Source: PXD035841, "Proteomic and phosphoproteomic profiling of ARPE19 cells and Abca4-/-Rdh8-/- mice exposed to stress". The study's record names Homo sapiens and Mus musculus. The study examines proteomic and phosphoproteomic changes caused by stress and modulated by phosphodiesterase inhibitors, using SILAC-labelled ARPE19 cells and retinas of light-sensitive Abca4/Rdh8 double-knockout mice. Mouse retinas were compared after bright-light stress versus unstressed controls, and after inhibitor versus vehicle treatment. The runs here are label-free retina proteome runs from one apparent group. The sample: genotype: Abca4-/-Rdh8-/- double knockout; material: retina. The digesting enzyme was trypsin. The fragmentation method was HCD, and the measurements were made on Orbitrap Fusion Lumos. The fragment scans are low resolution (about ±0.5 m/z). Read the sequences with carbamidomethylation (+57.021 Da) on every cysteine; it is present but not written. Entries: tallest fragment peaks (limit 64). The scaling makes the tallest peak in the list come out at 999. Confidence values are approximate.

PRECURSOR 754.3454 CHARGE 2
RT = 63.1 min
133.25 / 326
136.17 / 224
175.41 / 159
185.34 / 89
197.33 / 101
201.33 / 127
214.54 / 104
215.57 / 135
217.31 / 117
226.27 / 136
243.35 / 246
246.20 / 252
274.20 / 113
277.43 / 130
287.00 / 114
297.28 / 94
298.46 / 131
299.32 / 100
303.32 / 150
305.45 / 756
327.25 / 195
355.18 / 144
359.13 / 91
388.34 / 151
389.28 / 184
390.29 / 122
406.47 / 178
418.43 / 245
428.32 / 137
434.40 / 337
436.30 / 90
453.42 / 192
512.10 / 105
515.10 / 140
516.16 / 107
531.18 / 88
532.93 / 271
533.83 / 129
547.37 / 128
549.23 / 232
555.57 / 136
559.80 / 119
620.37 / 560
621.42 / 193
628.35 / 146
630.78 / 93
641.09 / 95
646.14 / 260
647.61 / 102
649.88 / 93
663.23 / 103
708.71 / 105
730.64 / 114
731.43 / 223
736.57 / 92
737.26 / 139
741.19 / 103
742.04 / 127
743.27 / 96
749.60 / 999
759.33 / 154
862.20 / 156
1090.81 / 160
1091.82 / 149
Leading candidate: SGCLDLLEADMQR - 99%
PTMs: only the fixed ones
Formula: C60H102N18O23S2
Theoretical neutral mass: 1506.6807 Da
Precursor mass error: -2.9 ppm
Matched intensity: 38%
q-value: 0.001
Organism: Mus musculus
Measured neutral mass: 1506.676 Da
Termini: one end was not made by the enzyme
Stretches of unproven order: S1-C3, D5-L7
Peak annotations: 749.60: y6 | 305.45: b3 | 620.37: y5 | 434.40: y3 | 418.43: b4 | 549.23: y4 | 731.43: y6-H2O or a7 | 621.42: y5+i | 1090.81: y9 | 175.41: y1 | 759.33: b7 | 303.32: y2 | 628.35: b6-H2O